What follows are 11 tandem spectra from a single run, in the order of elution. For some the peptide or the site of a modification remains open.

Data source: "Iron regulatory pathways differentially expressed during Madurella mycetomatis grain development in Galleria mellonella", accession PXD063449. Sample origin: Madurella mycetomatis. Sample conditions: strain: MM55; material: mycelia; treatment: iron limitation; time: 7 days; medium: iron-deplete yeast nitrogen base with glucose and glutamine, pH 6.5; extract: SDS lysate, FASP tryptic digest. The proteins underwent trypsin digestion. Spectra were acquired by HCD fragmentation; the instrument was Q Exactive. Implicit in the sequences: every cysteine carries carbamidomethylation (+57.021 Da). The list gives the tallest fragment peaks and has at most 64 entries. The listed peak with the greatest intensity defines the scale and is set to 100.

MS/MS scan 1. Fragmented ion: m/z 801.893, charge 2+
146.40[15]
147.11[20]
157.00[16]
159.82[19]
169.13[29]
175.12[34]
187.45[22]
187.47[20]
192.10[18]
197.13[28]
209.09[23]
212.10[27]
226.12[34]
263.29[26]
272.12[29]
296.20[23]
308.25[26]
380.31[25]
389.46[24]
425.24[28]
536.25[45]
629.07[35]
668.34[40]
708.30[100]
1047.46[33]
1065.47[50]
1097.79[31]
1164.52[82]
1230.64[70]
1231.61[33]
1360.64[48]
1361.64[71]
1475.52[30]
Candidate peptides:
1) KNPVVELDGDEMTR | highly likely
PTMs: none
Bond coverage: 6 of 13
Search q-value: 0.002
Fragment ions:
ion	m/z
y1+	175.12
y4+	536.25
y6+	708.30
y9+	1065.47
y10+	1164.52
y12+	1360.64
y9-H2O+	1047.46
b2-NH3+	226.12
internal-PVV	296.20
internal-PVVE	425.24
y12+ iso1	1361.64

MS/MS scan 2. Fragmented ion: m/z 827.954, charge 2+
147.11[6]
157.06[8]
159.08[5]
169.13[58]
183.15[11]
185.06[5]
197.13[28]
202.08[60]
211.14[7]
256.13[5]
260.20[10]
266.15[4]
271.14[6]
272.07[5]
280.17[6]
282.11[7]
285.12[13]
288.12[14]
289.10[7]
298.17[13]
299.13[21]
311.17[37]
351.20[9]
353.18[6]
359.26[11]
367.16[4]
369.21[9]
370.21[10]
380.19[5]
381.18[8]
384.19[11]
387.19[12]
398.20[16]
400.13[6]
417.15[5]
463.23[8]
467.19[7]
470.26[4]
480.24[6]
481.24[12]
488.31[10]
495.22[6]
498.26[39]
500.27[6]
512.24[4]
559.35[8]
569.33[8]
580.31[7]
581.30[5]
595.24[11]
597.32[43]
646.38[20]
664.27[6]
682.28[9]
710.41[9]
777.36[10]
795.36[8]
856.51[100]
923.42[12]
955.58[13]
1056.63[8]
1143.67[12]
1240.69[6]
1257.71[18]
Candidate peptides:
1) SNPVNSTVPISAEVLK | almost certain
PTMs: none
Bond coverage: 13 of 15
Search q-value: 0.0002
Fragment ions:
ion	m/z
y1+	147.11
y2+	260.20
y3+	359.26
y4+	488.31
y5+	559.35
y6+	646.38
y8+	856.51
y9+	955.58
y10+	1056.63
y11+	1143.67
y12+	1257.71
b2+	202.08
b3+	299.13
b4+	398.20
b5+	512.24
y12-NH3+	1240.69
b2-NH3+	185.06
b3-NH3+	282.11
b4-H2O+	380.19
b4-NH3+	381.18
b5-NH3+	495.22
a3+	271.14
a4+	370.21
internal-SA	159.08
internal-PV-CO	169.13
internal-PI-CO	183.15
internal-PV	197.13
internal-PI	211.14
internal-TVP-H2O	280.17
internal-SAE	288.12
internal-TVP	298.17
internal-NPV	311.17
internal-PISA	369.21
internal-SAEV	387.19
internal-PISAE	498.26
internal-PISAEV	597.32

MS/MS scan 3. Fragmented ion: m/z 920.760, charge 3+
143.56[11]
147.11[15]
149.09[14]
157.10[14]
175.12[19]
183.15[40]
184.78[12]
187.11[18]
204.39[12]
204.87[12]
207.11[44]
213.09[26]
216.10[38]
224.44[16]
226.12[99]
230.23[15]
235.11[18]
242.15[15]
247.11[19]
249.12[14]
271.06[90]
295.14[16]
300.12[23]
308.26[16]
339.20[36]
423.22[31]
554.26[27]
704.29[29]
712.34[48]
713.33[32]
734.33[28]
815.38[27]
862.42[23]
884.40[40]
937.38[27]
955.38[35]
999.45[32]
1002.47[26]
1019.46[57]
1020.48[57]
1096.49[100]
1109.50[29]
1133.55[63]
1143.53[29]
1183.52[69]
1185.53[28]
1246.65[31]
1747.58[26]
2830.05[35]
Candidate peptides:
1) YATGGSTSETPQLQGVSPDATGTMFEK | highly likely
PTMs: none
Bond coverage: 10 of 26
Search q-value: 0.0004
Fragment ions:
ion	m/z
y1+	147.11
y3+	423.22
y4+	554.26
y6+	712.34
y8+	884.40
y9+	999.45
y10+	1096.49
y11+	1183.52
b2+	235.11
b10+	955.38
b10-H2O+	937.38
a2+	207.11
internal-TGG	216.10
internal-PQL	339.20

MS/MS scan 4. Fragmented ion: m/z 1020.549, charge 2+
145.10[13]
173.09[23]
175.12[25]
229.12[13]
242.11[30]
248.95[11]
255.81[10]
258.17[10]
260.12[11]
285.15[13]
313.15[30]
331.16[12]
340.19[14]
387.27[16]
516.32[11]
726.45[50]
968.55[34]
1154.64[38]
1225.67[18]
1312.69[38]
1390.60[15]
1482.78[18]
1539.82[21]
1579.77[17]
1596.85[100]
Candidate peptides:
1) TASALGGGLSAWNQPIEVIR | almost certain
PTMs: none
Bond coverage: 14 of 19
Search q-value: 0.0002
Fragment ions:
ion	m/z
y1+	175.12
y3+	387.27
y4+	516.32
y6+	726.45
y8+	968.55
y9+	1154.64
y10+	1225.67
y11+	1312.69
y13+	1482.78
y14+	1539.82
y15+	1596.85
b2+	173.09
b3+	260.12
b4+	331.16
b3-H2O+	242.11
b4-H2O+	313.15
a2+	145.10
internal-EV	229.12
internal-LGGG	285.15
internal-PIE	340.19

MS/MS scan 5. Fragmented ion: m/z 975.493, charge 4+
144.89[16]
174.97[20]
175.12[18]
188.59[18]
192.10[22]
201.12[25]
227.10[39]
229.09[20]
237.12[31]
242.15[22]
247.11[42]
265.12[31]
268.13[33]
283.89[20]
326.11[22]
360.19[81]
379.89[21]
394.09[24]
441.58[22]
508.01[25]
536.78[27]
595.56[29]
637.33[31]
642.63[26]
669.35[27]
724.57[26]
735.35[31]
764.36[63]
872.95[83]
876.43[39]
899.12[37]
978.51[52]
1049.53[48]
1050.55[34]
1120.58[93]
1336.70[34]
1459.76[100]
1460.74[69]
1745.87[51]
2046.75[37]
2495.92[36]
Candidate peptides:
1) YTLIGPLNHQSAAVEVEAMEPTSPELAATIQSMKDR isolated at M+1 | about even
Fragment ions:
ion	m/z
y1+	175.12
y6+	764.36
y8+	978.51
y9+	1049.53
y10+	1120.58
y13+	1459.76
y16++	872.95
b2+	265.12
b28++	1460.74
b2-H2O+	247.11
b3-H2O+	360.19
a2+	237.12
internal-EP	227.10
internal-IQ	242.15

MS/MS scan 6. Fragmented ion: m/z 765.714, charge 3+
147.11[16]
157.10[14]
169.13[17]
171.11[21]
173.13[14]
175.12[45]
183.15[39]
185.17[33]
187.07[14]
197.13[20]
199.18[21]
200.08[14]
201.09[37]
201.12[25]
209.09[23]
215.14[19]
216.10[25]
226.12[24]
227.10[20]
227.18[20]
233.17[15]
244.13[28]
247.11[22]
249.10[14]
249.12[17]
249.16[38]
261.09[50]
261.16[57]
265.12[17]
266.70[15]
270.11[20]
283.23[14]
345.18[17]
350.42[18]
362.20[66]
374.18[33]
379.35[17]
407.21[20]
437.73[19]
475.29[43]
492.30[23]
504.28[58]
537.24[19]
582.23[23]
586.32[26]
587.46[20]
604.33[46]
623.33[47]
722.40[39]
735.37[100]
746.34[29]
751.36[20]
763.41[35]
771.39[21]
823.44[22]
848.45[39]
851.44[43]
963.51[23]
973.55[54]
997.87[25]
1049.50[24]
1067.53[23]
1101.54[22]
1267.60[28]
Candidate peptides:
1) ILQHMVESEAEYIM(+15.99)ELTNK isolated at M+1 | highly likely
PTMs: oxidation on M14
Bond coverage: 13 of 18
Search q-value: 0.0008
Fragment ions:
ion	m/z
y1+	147.11
y2+	261.16
y3+	362.20
y4+	475.29
y5+	604.33
y6+	751.36
b2+	227.18
b4+	492.30
b5+	623.33
b6+	722.40
b7+	851.44
b9+	1067.53
b11+	1267.60
y2-NH3+	244.13
y3-NH3+	345.18
y5-H2O+	586.32
y8-CH4SO+	963.51
b9-H2O+	1049.50
a2+	199.18

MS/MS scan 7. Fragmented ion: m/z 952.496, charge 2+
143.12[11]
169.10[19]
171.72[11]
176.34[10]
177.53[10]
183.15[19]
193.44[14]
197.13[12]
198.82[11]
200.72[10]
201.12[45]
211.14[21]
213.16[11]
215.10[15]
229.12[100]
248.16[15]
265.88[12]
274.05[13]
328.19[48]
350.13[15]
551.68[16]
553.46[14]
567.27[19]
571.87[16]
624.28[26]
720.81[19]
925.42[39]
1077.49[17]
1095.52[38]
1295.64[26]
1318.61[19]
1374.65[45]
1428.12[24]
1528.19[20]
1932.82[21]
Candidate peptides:
1) LDVAPLSLGIETAGGMMTK | highly likely
PTMs: none
Bond coverage: 8 of 18
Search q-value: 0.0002
Fragment ions:
ion	m/z
y2+	248.16
y5+	567.27
y6+	624.28
y9+	925.42
y11+	1095.52
y13+	1295.64
b2+	229.12
b3+	328.19
a2+	201.12
internal-AP	169.10
internal-PL-CO	183.15
internal-PL	211.14
internal-DV	215.10

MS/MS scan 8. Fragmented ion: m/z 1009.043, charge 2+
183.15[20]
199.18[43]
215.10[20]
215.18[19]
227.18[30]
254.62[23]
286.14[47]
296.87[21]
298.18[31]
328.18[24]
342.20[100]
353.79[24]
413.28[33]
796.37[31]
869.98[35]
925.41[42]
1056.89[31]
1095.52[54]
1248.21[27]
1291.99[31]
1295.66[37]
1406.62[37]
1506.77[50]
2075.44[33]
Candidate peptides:
1) LLDVAPLSLGIETAGGMMTK | highly likely
PTMs: none
Bond coverage: 5 of 19
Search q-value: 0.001
Fragment ions:
ion	m/z
y8+	796.37
y9+	925.41
y11+	1095.52
b2+	227.18
b3+	342.20
a2+	199.18
internal-DVA	286.14
internal-PLS	298.18

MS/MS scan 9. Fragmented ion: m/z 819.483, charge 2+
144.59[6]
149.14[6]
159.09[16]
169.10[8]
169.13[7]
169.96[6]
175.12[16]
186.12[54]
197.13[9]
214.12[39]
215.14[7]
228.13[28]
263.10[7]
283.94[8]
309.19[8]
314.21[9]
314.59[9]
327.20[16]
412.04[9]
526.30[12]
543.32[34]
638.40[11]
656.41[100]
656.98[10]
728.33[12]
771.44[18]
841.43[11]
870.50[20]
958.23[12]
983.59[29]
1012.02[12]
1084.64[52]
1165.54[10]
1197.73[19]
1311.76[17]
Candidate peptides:
1) NVLNLTLVDLPGLTR | almost certain
PTMs: none
Bond coverage: 10 of 14
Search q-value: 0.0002
Fragment ions:
ion	m/z
y1+	175.12
y5+	543.32
y6+	656.41
y7+	771.44
y8+	870.50
y9+	983.59
y10+	1084.64
y11+	1197.73
y12+	1311.76
b2+	214.12
b3+	327.20
y5-NH3+	526.30
y6-H2O+	638.40
b3-H2O+	309.19
a2+	186.12
internal-LT-H2O	197.13
internal-LT	215.14
internal-LN	228.13
internal-TLV	314.21

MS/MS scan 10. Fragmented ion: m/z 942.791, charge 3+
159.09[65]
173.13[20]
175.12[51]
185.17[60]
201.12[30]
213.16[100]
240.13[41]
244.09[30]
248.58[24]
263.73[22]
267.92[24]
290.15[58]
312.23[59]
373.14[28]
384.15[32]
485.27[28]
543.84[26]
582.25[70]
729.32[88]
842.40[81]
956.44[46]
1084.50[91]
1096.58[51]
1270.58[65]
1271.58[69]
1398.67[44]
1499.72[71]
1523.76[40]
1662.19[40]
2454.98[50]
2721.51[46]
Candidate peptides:
1) VIVLNNEEQGMVTQWQNLFYEDR isolated at M+1 | almost certain
PTMs: none
Bond coverage: 11 of 22
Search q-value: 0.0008
Fragment ions:
ion	m/z
y1+	175.12
y2+	290.15
y4+	582.25
y5+	729.32
y6+	842.40
y7+	956.44
y8+	1084.50
y9+	1270.58
b2+	213.16
b3+	312.23
b10+	1096.58
a2+	185.17
internal-VT-CO	173.13
internal-VT	201.12
internal-NE	244.09
internal-NEE	373.14
immonium W	159.09

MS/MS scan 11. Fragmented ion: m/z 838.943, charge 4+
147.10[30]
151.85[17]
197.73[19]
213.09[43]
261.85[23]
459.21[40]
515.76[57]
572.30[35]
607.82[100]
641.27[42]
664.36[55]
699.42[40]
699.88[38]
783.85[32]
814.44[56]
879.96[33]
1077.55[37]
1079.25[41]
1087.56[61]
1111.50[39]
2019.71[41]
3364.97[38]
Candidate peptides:
1) HTAEHLNNIIALAPDLAEDLLSSVDQPLSVR isolated at M+1 | highly likely
PTMs: none
Bond coverage: 9 of 30
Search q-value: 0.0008
Fragment ions:
ion	m/z
y6+	699.42
y7+	814.44
y10+	1087.56
b8++	459.21
b9++	515.76
b10++	572.30
b11++	607.82
b12++	664.36
b13++	699.88
internal-PD	213.09
internal-PDLAED	641.27